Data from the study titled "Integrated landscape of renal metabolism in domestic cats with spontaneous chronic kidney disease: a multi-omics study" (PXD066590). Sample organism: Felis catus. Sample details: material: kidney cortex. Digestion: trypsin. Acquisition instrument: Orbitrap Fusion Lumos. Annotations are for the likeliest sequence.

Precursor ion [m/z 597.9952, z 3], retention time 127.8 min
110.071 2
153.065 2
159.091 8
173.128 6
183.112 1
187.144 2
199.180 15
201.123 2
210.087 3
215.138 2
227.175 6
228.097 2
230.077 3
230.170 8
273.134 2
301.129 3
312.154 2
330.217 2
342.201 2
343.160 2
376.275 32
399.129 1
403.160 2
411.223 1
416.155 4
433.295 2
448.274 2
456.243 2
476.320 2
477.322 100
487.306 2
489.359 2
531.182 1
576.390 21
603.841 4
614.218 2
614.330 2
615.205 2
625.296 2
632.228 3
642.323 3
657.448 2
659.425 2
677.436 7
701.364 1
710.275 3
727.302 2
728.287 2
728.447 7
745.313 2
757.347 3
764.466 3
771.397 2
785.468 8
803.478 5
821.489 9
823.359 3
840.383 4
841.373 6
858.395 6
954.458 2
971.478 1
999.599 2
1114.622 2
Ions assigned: 376.275 = y1 +K[TMT6plex], 477.322 = y2 +T, 576.390 = y3 +V, 677.436 = y4 +T, 764.466 = y5 +S, 821.489 = y6 +G, 227.175 = b2 +LL, 342.201 = b3 +D, 456.243 = b4 +N, 642.323 = b5 +W, 757.347 = b6 +D, 858.395 = b7 +T, 971.478 = b8 +L, 659.425 = y4-H2O, 330.217 = y4-H2O 2+, 803.478 = y6-H2O, 625.296 = b5-NH3, 840.383 = b7-H2O, 841.373 = b7-NH3, 954.458 = b8-NH3, 199.180 = a2, 614.330 = a5, 173.128 = int TV-CO, 183.112 = int TV-H2O, 187.144 = int TL-CO, 201.123 = int TV, 215.138 = int TL, 230.077 = int DN, 273.134 = int NW-CO, 301.129 = int NW, 343.160 = int LDN, 403.160 = int WDT, 416.155 = int DNW, 531.182 = int DNWD, 159.091 = W immonium, 230.170 = intact tag
Assignment: LLDNWDTLGSTVTK[TMT6plex]
Match confidence: 99%
Formula: C77[13C]4H131N18[15N]O26
Precursor error: +1.1 ppm
Intensity explained: 80%
Bond coverage: 12 of 13
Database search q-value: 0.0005
From protein: Apolipoprotein A-I (APOA1, A0ABI7YH13)
Residues: 119-132
Observed mass: 1790.964 Da